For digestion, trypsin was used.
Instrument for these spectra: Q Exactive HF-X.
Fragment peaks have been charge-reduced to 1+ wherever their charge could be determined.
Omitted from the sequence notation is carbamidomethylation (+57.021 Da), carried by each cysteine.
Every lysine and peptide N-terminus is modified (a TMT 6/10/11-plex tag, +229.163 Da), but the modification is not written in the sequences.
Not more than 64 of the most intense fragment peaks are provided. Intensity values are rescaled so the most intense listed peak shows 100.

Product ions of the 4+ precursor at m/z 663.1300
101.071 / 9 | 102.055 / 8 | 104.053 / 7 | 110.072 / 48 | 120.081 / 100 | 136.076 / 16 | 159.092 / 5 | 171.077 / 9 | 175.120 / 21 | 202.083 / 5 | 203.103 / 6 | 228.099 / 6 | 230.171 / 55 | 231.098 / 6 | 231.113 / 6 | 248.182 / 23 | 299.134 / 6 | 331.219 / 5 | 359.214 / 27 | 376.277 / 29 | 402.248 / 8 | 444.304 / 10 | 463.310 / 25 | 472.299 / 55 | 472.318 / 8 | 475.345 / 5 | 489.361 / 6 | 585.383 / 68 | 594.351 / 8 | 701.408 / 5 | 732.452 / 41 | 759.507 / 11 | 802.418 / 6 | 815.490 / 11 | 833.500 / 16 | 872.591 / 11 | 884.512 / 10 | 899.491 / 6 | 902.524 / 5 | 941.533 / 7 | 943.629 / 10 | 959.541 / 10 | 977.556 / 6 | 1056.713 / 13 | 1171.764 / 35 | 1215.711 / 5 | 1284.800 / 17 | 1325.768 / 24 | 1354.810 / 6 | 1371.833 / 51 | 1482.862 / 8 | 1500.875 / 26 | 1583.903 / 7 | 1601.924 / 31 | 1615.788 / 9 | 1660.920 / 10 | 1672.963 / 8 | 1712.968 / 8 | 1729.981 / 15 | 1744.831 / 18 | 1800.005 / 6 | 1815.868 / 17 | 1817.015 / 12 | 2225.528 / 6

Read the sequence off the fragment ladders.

The precursor's neutral mass is 2648.491 Da, given m/z 663.1300 and charge 4+.

Starting from water plus a proton (19.018), the y series reads from the C-terminus:
y1 175.120: +156.102 = R
y ion 402.248: +227.128 = a gap consistent with A + R, or L/I + N, or Q + V
y ion 759.507: +357.259 = K(+229.16)
y ion 872.591: +113.084 = L/I
y ion 943.629: +71.038 = A
y ion 1056.713: +113.084 = L/I
y ion 1284.800: +228.087 = a gap consistent with M + P, or N + N
y ion 1371.833: +87.033 = S
y ion 1500.875: +129.042 = E
y ion 1601.924: +101.049 = T
y ion 1672.963: +71.039 = A
y ion 1729.981: +57.018 = G
y ion 1817.015: +87.034 = S
Delta (MH+ - last y): 832.48 = an open gap

Take a proton (1.007) as the start and read the b series from the N-terminus:
b1 359.214: +358.207 = E with the terminal +229.16
b2 472.299: +113.085 = L/I
b3 585.383: +113.084 = L/I
b4 732.452: +147.069 = F
b5 833.500: +101.048 = T
b7 977.556: +144.056 = a gap consistent with G + S

Putting the steps together: ELLFTSGATES[228.087 Da]LALK[227.128 Da]R. This is not a full sequence. L is written for L/I.

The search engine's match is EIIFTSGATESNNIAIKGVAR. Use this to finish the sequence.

NN weighs 228.086, for the gap of 228.087.
GVA weighs 227.127, for the gap of 227.128.
Total: 2648.490 Da calculated, 2648.491 Da from the precursor.

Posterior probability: 99%
Matched peaks: imm(E) (102.055) | imm(F) (120.081) | y1 (175.120) | internal SN (202.083) | internal TE-CO (203.103) | intact tag (230.171) | internal TE (231.098) | a1 (331.219) | b1 (359.214) | y4 (402.248) | a2 (444.304) | b2 (472.299) | y7++ (472.318) | b3 (585.383) | b4 (732.452) | y5 (759.507) | b5-H2O (815.490) | b5 (833.500) | y6 (872.591) | b6-H2O (902.524) | y7 (943.629) | y17++ (959.541) | b7 (977.556) | y8 (1056.713) | y10 (1284.800) | y11-NH3 (1354.810) | y11 (1371.833) | y12-H2O (1482.862) | y12 (1500.875) | y13-H2O (1583.903) | y13 (1601.924) | y14 (1672.963) | y15-NH3 (1712.968) | y15 (1729.981) | y16 (1817.015)